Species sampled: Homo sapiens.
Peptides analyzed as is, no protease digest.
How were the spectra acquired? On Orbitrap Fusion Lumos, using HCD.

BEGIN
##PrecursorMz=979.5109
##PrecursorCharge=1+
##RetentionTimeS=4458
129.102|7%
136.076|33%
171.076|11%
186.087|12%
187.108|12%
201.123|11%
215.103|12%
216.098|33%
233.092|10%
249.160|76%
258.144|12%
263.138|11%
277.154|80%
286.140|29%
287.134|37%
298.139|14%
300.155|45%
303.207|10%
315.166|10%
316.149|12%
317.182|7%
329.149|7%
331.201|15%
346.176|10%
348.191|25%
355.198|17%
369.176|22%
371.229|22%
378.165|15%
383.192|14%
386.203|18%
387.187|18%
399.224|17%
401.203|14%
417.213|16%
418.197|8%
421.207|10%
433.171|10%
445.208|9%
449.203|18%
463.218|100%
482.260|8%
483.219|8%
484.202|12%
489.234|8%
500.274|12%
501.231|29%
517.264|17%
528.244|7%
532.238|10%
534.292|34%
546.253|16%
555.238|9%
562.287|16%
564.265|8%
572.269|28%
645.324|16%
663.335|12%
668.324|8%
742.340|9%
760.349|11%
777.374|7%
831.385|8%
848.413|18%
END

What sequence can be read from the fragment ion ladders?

Neutral mass 978.504 Da (precursor m/z 979.5109, 1+).

The b ladder begins at 1.007 (a proton) and is read from the N-terminus:
b2 277.154: +276.147 = a gap that fits L/I + Y (order open)
b3 348.191: +71.037 = A
b4 463.218: +115.027 = D
b5 562.287: +99.069 = V
b6 663.335: +101.048 = T
b7 777.374: +114.039 = N
b8 848.413: +71.039 = A
Mass difference, last b ion to MH+ minus H2O: 113.09 = L/I

Reading, N- to C-terminus: [276.147]ADVTNAL (unresolved stretches are given as masses). Mass does not tell L from I, so L stands for either.

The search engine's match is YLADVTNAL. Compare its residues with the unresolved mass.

276.147: YL, 276.147 by calculation
Whole peptide: calculated 978.502 Da, measured 978.504.

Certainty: firm
Annotation:
136.08 → imm(Y)
249.16 → a2
277.15 → b2
286.14 → int ADV
287.13 → int TNA
298.14 → int DVT-H2O
300.16 → int LAD
315.17 → int VTN
316.15 → int DVT
317.18 → y3
348.19 → b3
386.20 → int VTNA
387.19 → int ADVT
399.22 → int LADV
401.20 → y4-NH3
445.21 → b4-H2O
463.22 → b4
500.27 → y5-NH3
534.29 → a5
562.29 → b5
645.32 → b6-H2O
663.34 → b6
760.35 → b7-NH3
777.37 → b7
831.39 → b8-NH3
848.41 → b8